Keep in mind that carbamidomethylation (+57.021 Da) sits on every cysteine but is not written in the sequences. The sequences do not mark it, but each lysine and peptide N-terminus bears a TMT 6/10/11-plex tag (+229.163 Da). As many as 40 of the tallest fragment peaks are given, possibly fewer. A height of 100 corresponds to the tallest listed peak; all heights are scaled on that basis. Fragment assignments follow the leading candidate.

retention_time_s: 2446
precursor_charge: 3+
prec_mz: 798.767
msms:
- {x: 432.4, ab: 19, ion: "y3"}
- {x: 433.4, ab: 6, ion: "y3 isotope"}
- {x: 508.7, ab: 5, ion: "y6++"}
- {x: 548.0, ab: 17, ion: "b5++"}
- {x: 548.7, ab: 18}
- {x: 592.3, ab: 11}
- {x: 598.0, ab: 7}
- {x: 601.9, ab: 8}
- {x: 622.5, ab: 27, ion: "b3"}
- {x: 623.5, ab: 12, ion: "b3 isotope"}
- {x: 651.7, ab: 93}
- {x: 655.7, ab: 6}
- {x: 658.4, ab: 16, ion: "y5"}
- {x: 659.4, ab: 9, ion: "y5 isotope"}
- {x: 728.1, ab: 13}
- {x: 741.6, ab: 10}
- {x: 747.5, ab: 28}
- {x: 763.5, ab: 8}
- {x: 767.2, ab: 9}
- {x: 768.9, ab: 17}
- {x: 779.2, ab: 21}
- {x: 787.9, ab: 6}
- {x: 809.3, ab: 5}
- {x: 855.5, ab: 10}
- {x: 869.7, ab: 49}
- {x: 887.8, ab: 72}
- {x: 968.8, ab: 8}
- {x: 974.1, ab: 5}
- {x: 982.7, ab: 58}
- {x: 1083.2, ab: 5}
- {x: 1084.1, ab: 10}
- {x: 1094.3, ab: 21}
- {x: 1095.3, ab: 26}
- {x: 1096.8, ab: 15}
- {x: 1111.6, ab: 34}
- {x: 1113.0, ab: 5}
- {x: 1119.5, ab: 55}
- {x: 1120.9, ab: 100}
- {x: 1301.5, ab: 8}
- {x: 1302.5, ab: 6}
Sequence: YNDKDVWKPEPCR 0.90
Elemental formula: C99[13C]12H171N24[15N]3O29S | Theoretical neutral mass: 2393.2770 Da | Explained intensity: 13% | Bonds covered: 5 of 12 | Protein match: Collagen alpha-1(II) chain (COL2A1, P02458) | Residues: 41-53 | Protein's organism: Homo sapiens | Neutral mass: 2393.279 Da

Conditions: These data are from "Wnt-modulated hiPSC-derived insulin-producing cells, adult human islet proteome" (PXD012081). The sample comes from Homo sapiens. Peptides were generated by digestion with trypsin. Precursors were fragmented using CID; instrument: Orbitrap Fusion. Fragment tolerance: 0.5 m/z.